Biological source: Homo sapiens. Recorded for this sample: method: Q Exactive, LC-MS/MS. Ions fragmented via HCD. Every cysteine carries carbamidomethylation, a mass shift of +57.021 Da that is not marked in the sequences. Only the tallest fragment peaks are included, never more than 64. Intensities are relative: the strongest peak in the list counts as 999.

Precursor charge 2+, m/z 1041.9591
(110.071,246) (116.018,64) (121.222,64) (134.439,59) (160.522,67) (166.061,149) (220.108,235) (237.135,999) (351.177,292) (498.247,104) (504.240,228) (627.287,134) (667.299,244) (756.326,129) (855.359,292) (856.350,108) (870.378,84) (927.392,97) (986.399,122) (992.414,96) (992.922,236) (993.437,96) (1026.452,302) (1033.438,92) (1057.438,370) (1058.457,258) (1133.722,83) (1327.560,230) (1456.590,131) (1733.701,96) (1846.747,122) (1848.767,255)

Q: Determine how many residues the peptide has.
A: 19 residues in total.

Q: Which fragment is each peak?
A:
504.24,y4
667.30,y5
855.36,y7
986.40,y8
1057.44,y9
1327.56,y13
1456.59,y14
1846.75,y17
992.41,y18²⁺
237.14,b2
351.18,b3
498.25,b4
627.29,b5
756.33,b6
870.38,b8
927.39,b9
1026.45,b10
1033.44,parent-NH3²⁺
110.07,H immonium

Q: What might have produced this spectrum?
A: VHNFEEGGGVAMGMYNQDK
P(correct): 99%

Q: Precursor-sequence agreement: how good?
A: By calculation the m/z is 1041.9540, which means an error of +4.9 ppm.

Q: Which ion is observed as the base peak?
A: That's b2 at m/z 237.135, in other words the first 2 residues (VH), charge 1+.

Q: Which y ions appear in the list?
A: y4, y5, y7, y8, y9, y13, y14, y17 and y18.